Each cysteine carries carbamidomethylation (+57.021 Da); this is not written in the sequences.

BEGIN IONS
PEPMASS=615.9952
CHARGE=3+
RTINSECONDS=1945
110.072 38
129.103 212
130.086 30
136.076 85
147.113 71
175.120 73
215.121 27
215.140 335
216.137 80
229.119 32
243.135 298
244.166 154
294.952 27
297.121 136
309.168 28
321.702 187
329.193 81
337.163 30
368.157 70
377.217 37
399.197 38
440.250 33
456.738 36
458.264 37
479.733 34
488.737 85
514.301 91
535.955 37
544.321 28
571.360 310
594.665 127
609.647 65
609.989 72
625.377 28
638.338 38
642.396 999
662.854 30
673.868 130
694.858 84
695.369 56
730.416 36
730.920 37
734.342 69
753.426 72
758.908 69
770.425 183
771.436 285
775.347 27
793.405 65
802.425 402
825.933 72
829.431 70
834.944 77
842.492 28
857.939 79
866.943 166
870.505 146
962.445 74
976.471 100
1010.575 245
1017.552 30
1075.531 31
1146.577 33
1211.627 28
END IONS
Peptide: IESKIEEM[Oxidation]VEPLREK
Confidence: 0.99
Formula: C79H136N20O28S
Monoisotopic mass: 1844.9554 Da
Precursor error: +4.5 ppm
Matched intensity: 67%
Protein: UDP-glucuronic acid decarboxylase 1 (UXS1, Q8NBZ7)
Residues: 51-65
Organism: Homo sapiens
Order not fixed by the main ion series: I5-E6, P11-E14
Ion assignments:
- y1, 147.113
- y5, 642.396
- y5²⁺, 321.702
- y6, 771.436
- y7, 870.505
- y8, 1017.552
- y9, 1146.577
- y11²⁺, 694.858
- y12²⁺, 758.908
- y13²⁺, 802.425
- y14²⁺, 866.943
- b2, 243.135
- b4, 458.264
- b7, 829.431
- b8, 976.471
- b8²⁺, 488.737
- b9, 1075.531
- y1-H2O, 129.103
- y1-NH3, 130.086
- y5-NH3, 625.377
- y6-H2O, 753.426
- y6-H2O²⁺, 377.217
- y10-CH4SO, 1211.627
- y13-CH4SO²⁺, 770.425
- y14-CH4SO²⁺, 834.944
- y14-H2O²⁺, 857.939
- b4-H2O, 440.250
- b8-H2O²⁺, 479.733
- a2, 215.140
- parent-CH4SO³⁺, 594.665
- parent-H2O³⁺, 609.989
- internal-SK, 216.137
- internal-VE, 229.119

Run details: The sample material stems from Homo sapiens. Proteins were digested with trypsin. The fragmentation method was HCD.